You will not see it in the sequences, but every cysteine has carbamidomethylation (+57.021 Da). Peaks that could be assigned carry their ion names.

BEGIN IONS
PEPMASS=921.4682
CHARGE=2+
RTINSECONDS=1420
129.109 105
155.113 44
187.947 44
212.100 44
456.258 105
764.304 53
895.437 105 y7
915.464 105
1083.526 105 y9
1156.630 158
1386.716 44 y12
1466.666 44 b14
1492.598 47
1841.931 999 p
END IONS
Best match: VGALDVGFSTFNEETKK
Conf.: 0.90
Formula: C82H128N20O28
Theoretical neutral mass: 1840.9207 Da
Intensity explained: 65%
Backbone bonds with an ion: 4 of 16
Order taken from the database: V1-D5, V6-F8, S9-T10, F11-E14, T15-K17

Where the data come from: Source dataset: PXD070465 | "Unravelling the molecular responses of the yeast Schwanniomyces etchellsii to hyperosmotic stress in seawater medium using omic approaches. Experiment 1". Sample details: organism: Schwanniomyces etchellsii; strain: CECT 11406; material: yeast cells. Enzyme used for proteolysis: trypsin. Instrument | TripleTOF 6600+.